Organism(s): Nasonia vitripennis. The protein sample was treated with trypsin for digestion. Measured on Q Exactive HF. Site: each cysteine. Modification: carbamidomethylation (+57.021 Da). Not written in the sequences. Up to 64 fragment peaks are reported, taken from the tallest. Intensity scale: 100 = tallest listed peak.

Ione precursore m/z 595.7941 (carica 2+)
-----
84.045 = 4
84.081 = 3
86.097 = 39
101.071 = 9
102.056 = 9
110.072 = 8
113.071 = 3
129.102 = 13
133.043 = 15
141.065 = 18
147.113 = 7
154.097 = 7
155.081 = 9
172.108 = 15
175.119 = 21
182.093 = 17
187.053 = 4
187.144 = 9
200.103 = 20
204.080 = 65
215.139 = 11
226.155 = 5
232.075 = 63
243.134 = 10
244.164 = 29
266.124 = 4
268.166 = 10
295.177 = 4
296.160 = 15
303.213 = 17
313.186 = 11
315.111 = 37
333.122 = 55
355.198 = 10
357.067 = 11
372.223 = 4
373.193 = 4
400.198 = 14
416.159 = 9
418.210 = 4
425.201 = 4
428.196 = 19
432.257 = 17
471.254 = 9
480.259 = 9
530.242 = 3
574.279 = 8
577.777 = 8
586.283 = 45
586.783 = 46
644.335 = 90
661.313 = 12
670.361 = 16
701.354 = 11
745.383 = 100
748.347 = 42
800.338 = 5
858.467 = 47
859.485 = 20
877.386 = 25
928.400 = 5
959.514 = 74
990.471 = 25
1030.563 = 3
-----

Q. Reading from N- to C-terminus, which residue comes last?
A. That is arginine (R).

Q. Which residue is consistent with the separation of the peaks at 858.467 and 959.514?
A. The difference is 101.047, which corresponds to threonine (T), residue mass 101.048.

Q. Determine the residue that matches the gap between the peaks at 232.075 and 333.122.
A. Delta = 101.047; match: threonine (T) (residue mass 101.048).

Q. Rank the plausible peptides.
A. CATITPDEKR
ID confidence: near certain

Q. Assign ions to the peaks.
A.
m/z 175.119: y1
m/z 303.213: y2
m/z 432.257: y3
m/z 644.335: y5
m/z 745.383: y6
m/z 373.193: y6++
m/z 858.467: y7
m/z 959.514: y8
m/z 480.259: y8++
m/z 232.075: b2
m/z 333.122: b3
m/z 471.254: y8-H2O++
m/z 315.111: b3-H2O
m/z 428.196: b4-H2O
m/z 133.043: a1
m/z 204.080: a2
m/z 586.783: precursor-H2O++
m/z 187.144: internal TI-CO
m/z 215.139: internal TI
m/z 84.045: immonium E-H2O
m/z 84.081: immonium K-NH3
m/z 86.097: immonium L/I
m/z 102.056: immonium E